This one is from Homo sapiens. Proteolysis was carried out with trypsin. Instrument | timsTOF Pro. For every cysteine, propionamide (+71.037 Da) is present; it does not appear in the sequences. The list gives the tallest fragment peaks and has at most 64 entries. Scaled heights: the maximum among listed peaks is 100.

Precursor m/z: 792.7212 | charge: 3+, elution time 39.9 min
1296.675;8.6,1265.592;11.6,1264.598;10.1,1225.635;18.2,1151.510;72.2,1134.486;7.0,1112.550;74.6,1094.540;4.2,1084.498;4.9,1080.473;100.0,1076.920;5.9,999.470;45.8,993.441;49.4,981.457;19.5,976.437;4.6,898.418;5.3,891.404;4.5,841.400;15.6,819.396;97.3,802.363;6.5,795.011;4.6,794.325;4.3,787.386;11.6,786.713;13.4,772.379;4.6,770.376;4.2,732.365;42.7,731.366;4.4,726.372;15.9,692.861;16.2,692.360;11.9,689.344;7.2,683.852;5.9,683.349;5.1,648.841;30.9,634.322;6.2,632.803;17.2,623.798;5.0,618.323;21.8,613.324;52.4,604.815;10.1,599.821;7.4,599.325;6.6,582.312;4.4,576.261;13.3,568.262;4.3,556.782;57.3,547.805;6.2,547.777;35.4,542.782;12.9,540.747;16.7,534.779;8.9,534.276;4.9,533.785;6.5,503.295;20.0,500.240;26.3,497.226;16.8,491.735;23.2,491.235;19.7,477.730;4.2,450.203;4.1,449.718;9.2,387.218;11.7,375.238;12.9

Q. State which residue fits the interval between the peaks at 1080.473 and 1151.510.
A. Observed 71.037, residue mass 71.037, matched to alanine (A).

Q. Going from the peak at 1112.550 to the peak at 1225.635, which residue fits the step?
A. Between the peaks lies a gap of 113.085, matching leucine or isoleucine (L/I), for which the residue mass is 113.084.

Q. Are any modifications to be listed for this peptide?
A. None to report.

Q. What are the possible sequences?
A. MVRPNQDGTLIASCSNDQTVR
Match confidence: very strong, 99%

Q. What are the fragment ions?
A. 375.238: y3, 503.295: y4, 618.323: y5, 732.365: y6, 819.396: y7, 993.441: y8, 497.226: y8²⁺, 1080.473: y9, 540.747: y9²⁺, 1151.510: y10, 576.261: y10²⁺, 1264.598: y11, 632.803: y11²⁺, 689.344: y12²⁺, 387.218: b3, 726.372: b6, 841.400: b7, 898.418: b8, 449.718: b8²⁺, 999.470: b9, 500.240: b9²⁺, 1112.550: b10, 556.782: b10²⁺, 1225.635: b11, 613.324: b11²⁺, 1296.675: b12, 648.841: b12²⁺, 692.360: b13²⁺, 802.363: y7-NH3, 1134.486: y10-NH3, 623.798: y11-H2O²⁺, 981.457: b9-H2O, 491.235: b9-H2O²⁺, 1094.540: b10-H2O, 547.777: b10-H2O²⁺, 604.815: b11-NH3²⁺, 683.349: b13-H2O²⁺, 683.852: b13-NH3²⁺, 770.376: b14-H2O²⁺, 786.713: precursor-H2O³⁺, 491.735: b9-H2O²⁺+i, 692.861: b13²⁺+i, 1265.592: y11+i

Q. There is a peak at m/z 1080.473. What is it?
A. Ion y9 is the peak at m/z 1080.473: the last 9 residues (SCSNDQTVR), charge 1+.

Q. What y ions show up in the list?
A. y3, y4, y5, y6, y7, y8, y9, y10, y11 and y12.

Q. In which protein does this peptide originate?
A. Platelet-activating factor acetylhydrolase IB subunit beta (PAFAH1B1, P43034), residues 239 to 259.